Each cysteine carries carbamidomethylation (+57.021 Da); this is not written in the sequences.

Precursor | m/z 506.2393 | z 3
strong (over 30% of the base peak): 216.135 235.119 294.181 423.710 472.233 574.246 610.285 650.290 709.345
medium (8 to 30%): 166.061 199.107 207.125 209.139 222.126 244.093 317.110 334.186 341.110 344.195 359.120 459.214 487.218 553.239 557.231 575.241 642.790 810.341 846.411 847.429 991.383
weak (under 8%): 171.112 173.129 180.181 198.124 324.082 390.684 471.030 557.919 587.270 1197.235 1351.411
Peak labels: 294.181 -> y2, 235.119 -> internal-PH, 709.345 -> y6, 472.233 -> y8²⁺, 650.290 -> internal-PHVSND, 610.285 -> y5, 574.246 -> b5, 216.135 -> b2, 423.710 -> y7²⁺, 207.125 -> internal-PH-CO, 359.120 -> internal-QDD, 846.411 -> y7, 344.195 -> b3, 199.107 -> b2-NH3, 487.218 -> internal-KQDD, 244.093 -> internal-QD, 459.214 -> b4, 317.110 -> internal-SND, 334.186 -> internal-PHV, 587.270 -> y10²⁺, 198.124 -> b2-H2O
Suggested sequence: SKQDDPHVSNDFK
Estimated confidence: 99%
Molecular formula: C64H97N19O24
Calculated mass: 1515.6954 Da
Mass error: +0.5 ppm
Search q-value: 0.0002
Neutral mass: 1515.696 Da

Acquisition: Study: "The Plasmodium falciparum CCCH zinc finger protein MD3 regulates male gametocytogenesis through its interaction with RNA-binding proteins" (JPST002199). Sample details: organism: Plasmodium falciparum. The digestion used trypsin. Method used for fragmentation: HCD.